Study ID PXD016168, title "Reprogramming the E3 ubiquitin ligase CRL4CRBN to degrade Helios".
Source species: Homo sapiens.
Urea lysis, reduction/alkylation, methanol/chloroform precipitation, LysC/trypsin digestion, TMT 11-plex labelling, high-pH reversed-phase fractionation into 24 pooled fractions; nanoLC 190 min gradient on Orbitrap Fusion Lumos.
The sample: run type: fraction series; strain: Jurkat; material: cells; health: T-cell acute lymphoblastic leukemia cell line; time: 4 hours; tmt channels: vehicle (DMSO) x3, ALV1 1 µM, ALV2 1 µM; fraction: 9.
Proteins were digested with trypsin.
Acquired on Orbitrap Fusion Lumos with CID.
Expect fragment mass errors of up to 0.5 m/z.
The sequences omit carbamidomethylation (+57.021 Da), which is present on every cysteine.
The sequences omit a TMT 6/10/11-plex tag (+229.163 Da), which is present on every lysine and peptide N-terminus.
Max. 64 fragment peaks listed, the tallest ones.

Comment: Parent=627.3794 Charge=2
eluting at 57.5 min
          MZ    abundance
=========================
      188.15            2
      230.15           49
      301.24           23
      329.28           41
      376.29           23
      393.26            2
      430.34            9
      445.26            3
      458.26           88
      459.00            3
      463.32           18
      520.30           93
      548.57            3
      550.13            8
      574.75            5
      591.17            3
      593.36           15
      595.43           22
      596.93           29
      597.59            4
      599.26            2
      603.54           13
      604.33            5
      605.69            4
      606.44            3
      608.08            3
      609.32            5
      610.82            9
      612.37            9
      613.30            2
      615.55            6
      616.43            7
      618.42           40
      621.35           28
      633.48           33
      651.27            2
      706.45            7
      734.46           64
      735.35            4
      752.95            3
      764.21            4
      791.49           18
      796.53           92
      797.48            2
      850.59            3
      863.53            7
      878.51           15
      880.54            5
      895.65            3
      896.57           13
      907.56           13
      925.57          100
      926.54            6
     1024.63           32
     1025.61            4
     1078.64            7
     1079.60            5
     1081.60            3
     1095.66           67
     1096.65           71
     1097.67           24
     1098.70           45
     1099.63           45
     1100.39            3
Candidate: VEYLGSK 99%
PTMs: only the fixed ones
Elemental formula: C52[13C]8H98N10[15N]2O16
Precursor error: +0.8 ppm
Explained intensity: 59%
Protein's organism: Homo sapiens
Stretches of unproven order: none
Peaks accounted for: 376.29 [y1] | 463.32 [y2] | 520.30 [y3] | 633.48 [y4] | 796.53 [y5] | 925.57 [y6] | 329.28 [b1] | 458.26 [b2] | 621.35 [b3] | 734.46 [b4] | 791.49 [b5] | 878.51 [b6] | 445.26 [y2-18] | 615.55 [y4-18] | 616.43 [y4-17] | 907.56 [y6-18] | 301.24 [a1] | 430.34 [a2] | 593.36 [a3] | 706.45 [a4] | 850.59 [a6] | 618.42 [precursor-18^2] | 735.35 [b4 13C] | 797.48 [y5 13C] | 926.54 [y6 13C]